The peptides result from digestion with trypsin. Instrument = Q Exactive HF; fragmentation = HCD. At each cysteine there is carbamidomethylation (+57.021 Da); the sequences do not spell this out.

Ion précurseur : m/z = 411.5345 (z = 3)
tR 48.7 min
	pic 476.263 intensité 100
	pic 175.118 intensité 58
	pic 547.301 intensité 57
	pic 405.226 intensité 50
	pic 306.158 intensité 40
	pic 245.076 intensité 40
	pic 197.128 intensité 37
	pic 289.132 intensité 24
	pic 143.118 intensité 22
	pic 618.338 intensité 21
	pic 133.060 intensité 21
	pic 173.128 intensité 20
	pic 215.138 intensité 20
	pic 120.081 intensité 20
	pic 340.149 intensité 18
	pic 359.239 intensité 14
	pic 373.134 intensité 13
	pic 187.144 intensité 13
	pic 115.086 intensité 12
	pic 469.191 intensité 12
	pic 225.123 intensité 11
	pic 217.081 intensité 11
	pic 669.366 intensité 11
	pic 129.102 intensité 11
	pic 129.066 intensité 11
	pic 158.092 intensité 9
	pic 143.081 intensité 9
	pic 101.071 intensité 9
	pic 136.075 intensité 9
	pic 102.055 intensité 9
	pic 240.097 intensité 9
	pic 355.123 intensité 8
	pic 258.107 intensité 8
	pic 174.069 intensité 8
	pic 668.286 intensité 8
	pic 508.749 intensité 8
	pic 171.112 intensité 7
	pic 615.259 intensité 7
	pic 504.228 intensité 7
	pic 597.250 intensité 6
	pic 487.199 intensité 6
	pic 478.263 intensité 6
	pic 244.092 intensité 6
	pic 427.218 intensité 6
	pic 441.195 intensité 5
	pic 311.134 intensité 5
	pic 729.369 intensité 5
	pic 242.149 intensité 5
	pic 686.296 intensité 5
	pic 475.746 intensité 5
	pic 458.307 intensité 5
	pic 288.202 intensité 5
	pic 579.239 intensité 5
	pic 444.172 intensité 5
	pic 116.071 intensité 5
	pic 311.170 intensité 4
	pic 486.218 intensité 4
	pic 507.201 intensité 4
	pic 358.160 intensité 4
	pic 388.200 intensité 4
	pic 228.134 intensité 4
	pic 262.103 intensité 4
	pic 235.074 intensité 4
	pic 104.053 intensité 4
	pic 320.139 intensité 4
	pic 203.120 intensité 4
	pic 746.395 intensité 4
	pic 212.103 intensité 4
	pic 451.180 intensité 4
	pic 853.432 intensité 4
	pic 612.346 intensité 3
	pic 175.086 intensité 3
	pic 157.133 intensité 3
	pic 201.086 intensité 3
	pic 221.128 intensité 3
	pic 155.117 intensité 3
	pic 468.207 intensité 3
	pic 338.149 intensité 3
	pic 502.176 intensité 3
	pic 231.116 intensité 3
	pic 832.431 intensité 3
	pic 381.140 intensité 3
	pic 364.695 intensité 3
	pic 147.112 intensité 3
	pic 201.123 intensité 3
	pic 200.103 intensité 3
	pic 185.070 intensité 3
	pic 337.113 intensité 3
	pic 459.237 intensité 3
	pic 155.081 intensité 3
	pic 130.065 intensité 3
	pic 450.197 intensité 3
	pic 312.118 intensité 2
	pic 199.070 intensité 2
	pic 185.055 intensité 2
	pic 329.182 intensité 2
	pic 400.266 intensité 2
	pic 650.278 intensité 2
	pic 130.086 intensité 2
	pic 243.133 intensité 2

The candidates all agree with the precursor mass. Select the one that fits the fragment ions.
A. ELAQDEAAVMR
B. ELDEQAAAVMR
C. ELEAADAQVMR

B

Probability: 0.99
Explained peaks: {"101.071": "immonium Q", "102.055": "a1", "104.053": "immonium M", "115.086": "internal AA-CO", "143.081": "internal AA", "143.118": "internal AV-CO", "158.092": "y1-NH3", "171.112": "internal AV", "175.118": "y1", "200.103": "internal QA", "203.120": "internal VM-CO", "215.138": "a2", "217.081": "internal DE-CO", "225.123": "b2-H2O", "231.116": "internal VM", "240.097": "internal EQ-H2O", "242.149": "internal AAV", "243.133": "b2", "245.076": "internal DE", "258.107": "internal EQ", "289.132": "y2-NH3", "306.158": "y2", "340.149": "b3-H2O", "355.123": "internal DEQ-H2O", "358.160": "b3", "373.134": "internal DEQ", "388.200": "y3-NH3", "405.226": "y3", "444.172": "internal DEQA", "459.237": "y4-NH3", "469.191": "b4-H2O", "476.263": "y4", "486.218": "internal LDEQ", "487.199": "b4", "547.301": "y5", "597.250": "b5-H2O", "615.259": "b5", "618.338": "y6", "668.286": "b6-H2O", "686.296": "b6", "729.369": "y7-NH3", "746.395": "y7"}